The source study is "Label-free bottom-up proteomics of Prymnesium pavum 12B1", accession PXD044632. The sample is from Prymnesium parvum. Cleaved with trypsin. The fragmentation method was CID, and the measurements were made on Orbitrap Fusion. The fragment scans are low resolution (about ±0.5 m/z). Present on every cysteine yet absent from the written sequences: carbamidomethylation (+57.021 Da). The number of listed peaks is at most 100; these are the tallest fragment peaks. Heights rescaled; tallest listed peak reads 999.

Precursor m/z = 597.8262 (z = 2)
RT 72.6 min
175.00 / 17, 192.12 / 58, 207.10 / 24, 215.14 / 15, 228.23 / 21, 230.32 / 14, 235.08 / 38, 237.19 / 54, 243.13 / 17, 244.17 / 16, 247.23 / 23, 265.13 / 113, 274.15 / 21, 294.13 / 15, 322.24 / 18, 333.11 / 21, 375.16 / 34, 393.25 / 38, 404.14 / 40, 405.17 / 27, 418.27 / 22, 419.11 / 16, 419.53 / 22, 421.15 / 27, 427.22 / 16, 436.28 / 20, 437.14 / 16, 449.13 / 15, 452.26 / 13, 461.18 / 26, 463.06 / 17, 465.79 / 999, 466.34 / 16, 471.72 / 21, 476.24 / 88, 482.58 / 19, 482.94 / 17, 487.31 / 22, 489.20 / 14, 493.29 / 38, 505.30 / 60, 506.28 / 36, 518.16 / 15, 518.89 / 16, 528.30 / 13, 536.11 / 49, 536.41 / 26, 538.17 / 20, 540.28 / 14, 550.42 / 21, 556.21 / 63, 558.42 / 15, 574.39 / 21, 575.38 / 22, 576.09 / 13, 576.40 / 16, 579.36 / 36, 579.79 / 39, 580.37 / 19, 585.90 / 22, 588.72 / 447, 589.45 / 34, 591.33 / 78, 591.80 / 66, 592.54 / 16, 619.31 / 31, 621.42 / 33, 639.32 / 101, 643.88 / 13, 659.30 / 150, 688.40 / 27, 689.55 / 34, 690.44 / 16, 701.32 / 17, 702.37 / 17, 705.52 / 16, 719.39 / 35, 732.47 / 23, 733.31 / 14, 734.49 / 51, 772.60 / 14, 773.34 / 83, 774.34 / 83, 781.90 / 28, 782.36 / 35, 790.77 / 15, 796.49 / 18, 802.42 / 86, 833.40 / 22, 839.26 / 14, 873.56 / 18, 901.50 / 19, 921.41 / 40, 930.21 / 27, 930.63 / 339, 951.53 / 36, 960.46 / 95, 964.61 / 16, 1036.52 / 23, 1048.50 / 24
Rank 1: YTPVLQQAFK (prob. 98%)
Molecular formula: C57H87N13O15
Share of listed intensity explained: 49%
Order not fixed by the main ion series: Y1-T2, Q7-F9
Ions assigned:
m/z 493.29: y4
m/z 621.42: y5
m/z 734.49: y6
m/z 833.40: y7
m/z 930.63: y8
m/z 465.79: y8^2
m/z 265.13: b2
m/z 461.18: b4
m/z 574.39: b5
m/z 1048.50: b9
m/z 476.24: y4-NH3
m/z 247.23: b2-H2O
m/z 237.19: a2
m/z 802.42: a7
m/z 588.72: parent-H2O^2